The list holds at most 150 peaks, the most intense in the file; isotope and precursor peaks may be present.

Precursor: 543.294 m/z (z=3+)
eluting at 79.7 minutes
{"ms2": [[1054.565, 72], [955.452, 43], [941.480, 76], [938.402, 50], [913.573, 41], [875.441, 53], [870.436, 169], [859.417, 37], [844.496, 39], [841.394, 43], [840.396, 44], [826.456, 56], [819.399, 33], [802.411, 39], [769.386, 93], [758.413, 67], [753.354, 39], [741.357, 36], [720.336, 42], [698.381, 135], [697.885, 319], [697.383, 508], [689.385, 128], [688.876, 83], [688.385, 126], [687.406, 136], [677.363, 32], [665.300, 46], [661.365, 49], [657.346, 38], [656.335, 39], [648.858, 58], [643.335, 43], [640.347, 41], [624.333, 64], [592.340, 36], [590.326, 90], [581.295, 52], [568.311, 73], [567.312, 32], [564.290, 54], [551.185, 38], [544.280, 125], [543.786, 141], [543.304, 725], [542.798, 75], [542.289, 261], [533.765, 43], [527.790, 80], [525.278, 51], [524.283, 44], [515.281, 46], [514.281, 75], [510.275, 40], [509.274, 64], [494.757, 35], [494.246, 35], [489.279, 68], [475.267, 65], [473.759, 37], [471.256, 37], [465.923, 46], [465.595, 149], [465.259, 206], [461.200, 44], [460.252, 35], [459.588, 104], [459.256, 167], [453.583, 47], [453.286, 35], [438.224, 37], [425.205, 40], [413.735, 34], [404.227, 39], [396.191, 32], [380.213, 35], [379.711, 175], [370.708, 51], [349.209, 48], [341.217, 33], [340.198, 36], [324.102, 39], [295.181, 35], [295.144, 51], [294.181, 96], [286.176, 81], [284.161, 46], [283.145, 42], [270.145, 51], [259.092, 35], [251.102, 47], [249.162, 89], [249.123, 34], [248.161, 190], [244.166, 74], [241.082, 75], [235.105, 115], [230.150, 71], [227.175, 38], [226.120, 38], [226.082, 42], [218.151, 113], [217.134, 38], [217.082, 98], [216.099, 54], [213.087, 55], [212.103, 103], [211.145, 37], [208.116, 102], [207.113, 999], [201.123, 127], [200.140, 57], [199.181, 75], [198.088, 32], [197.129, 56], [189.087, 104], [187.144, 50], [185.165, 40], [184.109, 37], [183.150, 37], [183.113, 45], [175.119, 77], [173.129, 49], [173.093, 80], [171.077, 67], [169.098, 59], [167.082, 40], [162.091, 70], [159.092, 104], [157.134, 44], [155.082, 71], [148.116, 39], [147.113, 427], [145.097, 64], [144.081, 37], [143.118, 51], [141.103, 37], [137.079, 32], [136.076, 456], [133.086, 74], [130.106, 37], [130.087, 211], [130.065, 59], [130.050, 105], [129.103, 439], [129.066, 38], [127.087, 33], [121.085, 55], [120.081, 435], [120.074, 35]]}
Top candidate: SFPNKIDHTIAWAK 99%
Modified residues: none
Formula: C76H114N20O20
Monoisotopic mass: 1626.8518 Da
Share of listed intensity explained: 42%
Bond coverage: 11 of 13
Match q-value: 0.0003
From protein: Ubiquitin-activating enzyme E1 1 (UBA1, P22515)
Location: 604-617
Residues the ladder does not order: N4-K5, T9-I10
Fragment annotation: 120.081 = Imm-F, 121.085 = Imm-F isotope, 129.103 = y1-H2O, 130.087 = y1-NH3, 147.113 = y1, 148.116 = y1 isotope, 159.092 = Imm-W, 200.140 = y2-H2O, 201.123 = y2-NH3, 207.113 = a2, 208.116 = a2 isotope, 218.151 = y2, 235.105 = b2, 286.176 = TIA internal, 340.198 = PNK internal, 404.227 = y3, 413.735 = y7++, 465.259 = y12+++, 465.595 = y12+++ isotope, 471.256 = NKID internal, 475.267 = y4, 514.281 = y13+++, 527.790 = y9++, 568.311 = PNKID internal, 640.347 = y11-NH3++, 648.858 = y11++, 688.385 = y12-H2O++, 688.876 = y12-NH3++, 689.385 = y6, 697.383 = y12++, 697.885 = y12++ isotope, 698.381 = y12++ 2nd isotope, 802.411 = b7, 826.456 = y7, 941.480 = y8, 1054.565 = y9

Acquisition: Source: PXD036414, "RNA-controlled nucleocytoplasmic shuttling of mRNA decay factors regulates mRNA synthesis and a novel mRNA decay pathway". Species of origin: Saccharomyces cerevisiae. The sample: treatment: anti-FLAG pull-down (bait Xrn1-FLAG); extract: SDS-PAGE in-gel tryptic digest. The peptides result from digestion with trypsin. Tandem mass spectra were obtained on Q Exactive by means of HCD fragmentation.